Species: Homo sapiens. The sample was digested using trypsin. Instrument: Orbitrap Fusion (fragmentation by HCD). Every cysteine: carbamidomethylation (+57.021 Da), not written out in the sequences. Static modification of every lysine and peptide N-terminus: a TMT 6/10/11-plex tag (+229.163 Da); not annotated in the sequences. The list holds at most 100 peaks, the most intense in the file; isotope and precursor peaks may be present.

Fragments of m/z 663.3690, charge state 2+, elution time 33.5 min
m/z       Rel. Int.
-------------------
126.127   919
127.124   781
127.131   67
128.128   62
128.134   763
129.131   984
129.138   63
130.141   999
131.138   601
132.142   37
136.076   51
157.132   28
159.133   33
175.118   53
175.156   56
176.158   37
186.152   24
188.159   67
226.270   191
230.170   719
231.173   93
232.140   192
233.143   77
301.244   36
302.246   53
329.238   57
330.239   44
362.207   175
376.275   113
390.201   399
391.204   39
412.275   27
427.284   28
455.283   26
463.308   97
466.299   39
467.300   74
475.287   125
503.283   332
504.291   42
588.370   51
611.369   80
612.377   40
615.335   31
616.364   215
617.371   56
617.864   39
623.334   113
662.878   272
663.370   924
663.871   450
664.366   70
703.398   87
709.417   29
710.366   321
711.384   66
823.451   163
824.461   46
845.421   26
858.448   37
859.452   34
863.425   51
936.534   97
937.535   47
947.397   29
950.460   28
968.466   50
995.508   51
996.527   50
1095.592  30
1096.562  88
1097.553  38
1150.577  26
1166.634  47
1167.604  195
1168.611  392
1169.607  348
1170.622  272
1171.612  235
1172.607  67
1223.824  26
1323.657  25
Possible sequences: {"CLISCSK": "secure"}
Formula: C50[13C]8H102N12[15N]2O16S2; Calculated monoisotopic mass: 1324.7249 Da; Explained intensity: 72%; Protein match: U3 small nucleolar RNA-associated protein 4 homolog (UTP4, Q969X6); Residues: 336-342; Residues the ladder does not order: none
Labelled peaks:
130.141 → tag reporter
129.131 → tag reporter
663.370 → precursor++
126.127 → tag reporter
127.124 → tag reporter
128.134 → tag reporter
230.170 → cleaved tag
131.138 → tag reporter
663.871 → precursor++ M+1
390.201 → b1
503.283 → b2
710.366 → y4
616.364 → b3
362.207 → a1
823.451 → y5
475.287 → a2
376.275 → y1
623.334 → y3
936.534 → y6
463.308 → y2
231.173 → cleaved tag M+1
703.398 → b4
127.131 → tag reporter
129.138 → tag reporter
128.128 → tag reporter
617.371 → b3 M+1
863.425 → b5
588.370 → a3
937.535 → y6 M+1
824.461 → y5 M+1
504.291 → b2 M+1
391.204 → b1 M+1
132.142 → tag reporter M+1
950.460 → b6
845.421 → b5-H2O